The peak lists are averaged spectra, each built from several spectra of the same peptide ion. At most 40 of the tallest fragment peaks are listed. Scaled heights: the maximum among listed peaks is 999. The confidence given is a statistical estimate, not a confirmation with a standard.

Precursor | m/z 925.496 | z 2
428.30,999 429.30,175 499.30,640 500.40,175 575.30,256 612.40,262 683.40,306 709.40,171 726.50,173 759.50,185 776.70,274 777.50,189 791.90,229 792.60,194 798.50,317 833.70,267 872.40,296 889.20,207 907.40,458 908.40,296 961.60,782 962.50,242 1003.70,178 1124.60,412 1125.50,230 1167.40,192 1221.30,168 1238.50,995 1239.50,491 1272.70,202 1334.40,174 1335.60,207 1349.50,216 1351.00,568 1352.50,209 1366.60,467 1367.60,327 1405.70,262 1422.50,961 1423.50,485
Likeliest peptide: LALWQNYYDALAPLAK
Estimated confidence: 99%
Formula: C89H132N20O23 | Theoretical neutral mass: 1848.9774 Da | Share of listed intensity explained: 68% | Species: Escherichia coli | Residues whose order the peaks leave open: L1-A2, L3-W4, Q5-N6, A10-L11, P13-K16
Peak labels: 428.30 is y4; 429.30 is y4 iso1; 499.30 is y5; 500.40 is y5 iso1; 612.40 is y6 or b5; 683.40 is y7; 709.40 is b6-17; 726.50 is b6; 798.50 is y8; 833.70 is y14(2+); 872.40 is b7-17; 889.20 is b7; 961.60 is y9; 962.50 is y9 iso1; 1124.60 is y10; 1125.50 is y10 iso1; 1167.40 is b9; 1238.50 is y11 or b10; 1366.60 is y12; 1367.60 is y12 iso1; 1405.70 is b12-17; 1422.50 is b12; 1423.50 is b12 iso1

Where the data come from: The sample originates from Escherichia coli. Which fragmentation method? CID. Fragment masses are of low resolution, good to about 0.5 m/z.